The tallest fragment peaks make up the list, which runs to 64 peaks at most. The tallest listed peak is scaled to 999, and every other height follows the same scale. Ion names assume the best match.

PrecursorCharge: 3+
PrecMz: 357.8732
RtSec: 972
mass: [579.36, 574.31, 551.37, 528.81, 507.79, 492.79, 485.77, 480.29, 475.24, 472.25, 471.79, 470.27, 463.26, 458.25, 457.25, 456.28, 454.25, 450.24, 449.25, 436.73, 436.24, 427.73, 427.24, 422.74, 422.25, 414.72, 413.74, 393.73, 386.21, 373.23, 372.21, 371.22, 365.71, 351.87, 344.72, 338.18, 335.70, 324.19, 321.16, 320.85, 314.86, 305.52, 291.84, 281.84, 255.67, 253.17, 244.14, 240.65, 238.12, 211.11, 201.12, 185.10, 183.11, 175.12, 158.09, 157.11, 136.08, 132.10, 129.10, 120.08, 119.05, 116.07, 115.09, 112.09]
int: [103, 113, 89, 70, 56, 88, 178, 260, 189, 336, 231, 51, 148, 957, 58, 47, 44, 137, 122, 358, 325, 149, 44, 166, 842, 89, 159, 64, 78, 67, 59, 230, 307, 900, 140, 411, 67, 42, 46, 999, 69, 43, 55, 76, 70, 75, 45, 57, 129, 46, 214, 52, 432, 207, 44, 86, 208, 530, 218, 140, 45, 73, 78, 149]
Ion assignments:
immonium R-NH3 112.09
immonium Y 136.08
y1-H2O 157.11
y1-NH3 158.09
y1 175.12
a2 201.12
b2-H2O 211.11
y3²⁺ 238.12
b4-H2O²⁺ 240.65
y5³⁺ 244.14
y6³⁺ 281.84
y2-NH3 321.16
b3-H2O 324.19
y2 338.18
parent-H2O³⁺ 351.87
y5²⁺ 365.71
y6-NH3²⁺ 413.74
y6²⁺ 422.25
b7²⁺ 449.25
y7²⁺ 471.79
y3 475.24
b4-H2O 480.29
y4 574.31
b5-H2O 579.36
Proposed sequence: EVLRVHYR [99%]
Modified residues: none; Theoretical neutral mass: 1070.5985 Da; Error: -0.7 ppm; Share of listed intensity explained: 42%; Bonds covered: 7 of 7; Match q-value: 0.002; From protein: Ankyrin repeat domain-containing protein 12 (ANKRD12, Q6UB98); Protein positions: 1931-1938; Organism: Homo sapiens; Measured neutral mass: 1070.598 Da

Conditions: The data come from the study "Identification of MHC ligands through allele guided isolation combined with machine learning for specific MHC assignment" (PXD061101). Sampled organism(s): Homo sapiens. Data were acquired on peptides that had not been treated with a protease. Tandem mass spectra were obtained on Q Exactive by means of HCD fragmentation.